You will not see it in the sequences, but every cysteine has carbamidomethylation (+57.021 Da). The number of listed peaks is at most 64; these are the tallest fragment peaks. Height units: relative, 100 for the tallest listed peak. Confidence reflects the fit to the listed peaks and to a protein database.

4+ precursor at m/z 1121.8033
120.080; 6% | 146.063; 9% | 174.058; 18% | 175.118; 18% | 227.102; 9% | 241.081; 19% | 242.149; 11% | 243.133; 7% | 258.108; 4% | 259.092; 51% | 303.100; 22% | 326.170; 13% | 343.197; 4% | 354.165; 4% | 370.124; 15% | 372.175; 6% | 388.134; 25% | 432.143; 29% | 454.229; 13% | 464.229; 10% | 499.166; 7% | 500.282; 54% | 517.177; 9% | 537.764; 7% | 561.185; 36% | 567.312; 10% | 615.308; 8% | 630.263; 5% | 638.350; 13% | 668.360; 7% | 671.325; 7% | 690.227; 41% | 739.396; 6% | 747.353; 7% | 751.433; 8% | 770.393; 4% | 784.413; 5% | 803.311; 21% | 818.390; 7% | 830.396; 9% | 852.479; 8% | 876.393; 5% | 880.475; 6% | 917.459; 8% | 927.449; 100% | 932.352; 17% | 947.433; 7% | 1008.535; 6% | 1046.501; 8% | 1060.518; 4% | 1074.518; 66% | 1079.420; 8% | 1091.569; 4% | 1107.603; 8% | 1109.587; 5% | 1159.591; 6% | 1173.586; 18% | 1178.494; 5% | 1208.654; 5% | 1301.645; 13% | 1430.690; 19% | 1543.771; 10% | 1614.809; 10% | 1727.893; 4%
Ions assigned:
- 120.080: F immonium
- 146.063: a1
- 174.058: b1
- 175.118: y1
- 227.102: PE internal
- 241.081: EE-18 internal
- 242.149: LQ internal
- 243.133: EL internal
- 258.108: EQ internal
- 259.092: EE internal
- 303.100: b2
- 326.170: PEV internal
- 343.197: QLT internal
- 354.165: EEL-18 internal
- 370.124: EEE-18 internal
- 372.175: EEL internal
- 388.134: EEE internal
- 432.143: b3
- 454.229: PEVQ internal
- 464.229: y8^2+
- 500.282: y4
- 517.177: EEEE internal
- 537.764: y9^2+
- 561.185: b4
- 567.312: PEVQL internal
- 615.308: y5
- 638.350: PEVQLA internal
- 690.227: b5
- 803.311: b6
- 830.396: y7
- 927.449: y8
- 932.352: b7
- 1074.518: y9
- 1079.420: b8
- 1173.586: y10
- 1178.494: b9
- 1301.645: y11
- 1430.690: y12
- 1543.771: y13
- 1614.809: y14
- 1727.893: y15
Sequences that fit:
#1 (ac)-MEEEELEFVEELEAVLQLTPEVQLAIEQVFPSQDPLDR (very high, 99%)
Molecular formula: C199H311N45O70S
Theoretical neutral mass: 4483.1880 Da
Precursor error: -0.9 ppm
Matched intensity: 84%
Taxon: Homo sapiens
Neutral mass: 4483.184 Da
Residues whose order the peaks leave open: E10-Q23, S32-Q33, P35-D37

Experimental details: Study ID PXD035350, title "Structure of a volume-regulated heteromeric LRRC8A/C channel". Species listed for the study: Homo sapiens and Mus musculus. enzyme=trypsin. Measurements were performed with Orbitrap Exploris 480 as the instrument.